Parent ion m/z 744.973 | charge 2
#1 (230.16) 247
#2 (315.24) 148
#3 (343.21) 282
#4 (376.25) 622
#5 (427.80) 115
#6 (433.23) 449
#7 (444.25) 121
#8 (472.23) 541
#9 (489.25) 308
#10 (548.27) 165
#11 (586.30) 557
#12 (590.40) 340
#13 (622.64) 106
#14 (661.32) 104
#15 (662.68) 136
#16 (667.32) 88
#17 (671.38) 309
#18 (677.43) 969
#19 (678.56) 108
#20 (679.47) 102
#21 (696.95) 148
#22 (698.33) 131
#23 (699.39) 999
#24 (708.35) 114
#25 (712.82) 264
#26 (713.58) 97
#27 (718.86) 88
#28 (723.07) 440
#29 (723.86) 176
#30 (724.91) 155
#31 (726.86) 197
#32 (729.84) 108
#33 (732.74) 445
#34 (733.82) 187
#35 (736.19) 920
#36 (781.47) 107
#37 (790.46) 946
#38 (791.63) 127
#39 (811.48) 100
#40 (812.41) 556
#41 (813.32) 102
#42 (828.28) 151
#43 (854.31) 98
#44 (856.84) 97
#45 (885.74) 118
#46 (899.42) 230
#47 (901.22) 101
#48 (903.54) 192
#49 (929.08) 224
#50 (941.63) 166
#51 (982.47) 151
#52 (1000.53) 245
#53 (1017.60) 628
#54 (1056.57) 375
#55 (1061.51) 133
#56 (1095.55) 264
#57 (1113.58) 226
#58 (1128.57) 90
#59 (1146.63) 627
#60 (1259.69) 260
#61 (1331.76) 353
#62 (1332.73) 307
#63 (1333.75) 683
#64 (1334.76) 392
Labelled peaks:
  376.25 y1 +K[TMT6plex]
  489.25 y2 +L
  590.40 y3 +T
  677.43 y4 +S
  790.46 y5 +I
  903.54 y6 +L
  1017.60 y7 +N
  1146.63 y8 +E
  343.21 b1 +[TMT6plex]-I
  472.23 b2 +E
  586.30 b3 +N
  699.39 b4 +L
  812.41 b5 +I
  899.42 b6 +S
  1000.53 b7 +T
  1113.58 b8 +L
  982.47 b7-H2O
  1095.55 b8-H2O
  315.24 a1
  444.25 a2
  736.19 precursor-H2O++
  678.56 y4 isotope
  791.63 y5 isotope
  813.32 b5 isotope
Shortlist:
1. [TMT6plex]-IENLISTLK[TMT6plex], probability 0.60
2. [TMT6plex]-LENIISTLK[TMT6plex], probability 0.40
Leucine and isoleucine cannot be told apart here.

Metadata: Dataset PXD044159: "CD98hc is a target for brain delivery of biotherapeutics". Derived from Homo sapiens. Proteins were digested with trypsin. Instrument = Orbitrap Fusion; fragmentation = CID. Fragment tolerance: 0.5 m/z.